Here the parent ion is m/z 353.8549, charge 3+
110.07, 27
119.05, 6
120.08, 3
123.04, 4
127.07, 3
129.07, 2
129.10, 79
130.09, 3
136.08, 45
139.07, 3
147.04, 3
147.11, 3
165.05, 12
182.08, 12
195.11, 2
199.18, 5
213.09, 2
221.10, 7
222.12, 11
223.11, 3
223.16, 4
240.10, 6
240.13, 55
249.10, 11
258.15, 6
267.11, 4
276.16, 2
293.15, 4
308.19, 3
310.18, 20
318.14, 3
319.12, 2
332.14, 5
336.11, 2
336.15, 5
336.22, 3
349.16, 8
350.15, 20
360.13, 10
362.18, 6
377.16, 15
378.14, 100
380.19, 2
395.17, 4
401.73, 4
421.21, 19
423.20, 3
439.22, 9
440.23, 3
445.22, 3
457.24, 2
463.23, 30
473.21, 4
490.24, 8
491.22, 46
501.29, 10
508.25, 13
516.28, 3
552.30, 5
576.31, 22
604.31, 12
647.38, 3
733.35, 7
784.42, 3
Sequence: QEHLIEKY (99%)
Molecular formula: C48H74N12O15 | Error: +3.0 ppm | Matched intensity: 60% | Bonds covered: 6 of 7 | Protein match: Exportin-1 (XPO1, O14980) | Taxon: Homo sapiens
Annotated peaks: {"H immonium": 110.07, "Y immonium": 136.08, "y1": 182.08, "b2-H2O": 240.10, "internal EK-H2O": 240.13, "internal EH-H2O": 249.10, "internal EK": 258.15, "internal EH": 267.11, "y2-NH3": 293.15, "y2": 310.18, "internal EHL-H2O": 362.18, "b3-H2O": 377.16, "b3-NH3": 378.14, "internal EHL": 380.19, "b3": 395.17, "y6++": 401.73, "y3-H2O": 421.21, "y3": 439.22, "y7-H2O++": 457.24, "b4-H2O": 490.24, "b4-NH3": 491.22, "b4": 508.25, "y4": 552.30, "b5-NH3": 604.31, "y5-H2O": 647.38, "b6-NH3": 733.35}

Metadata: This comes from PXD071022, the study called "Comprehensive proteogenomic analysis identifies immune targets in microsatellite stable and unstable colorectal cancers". Sample species: Homo sapiens. Enzyme field: none; sample not digested. The instrument used was Orbitrap Ascend.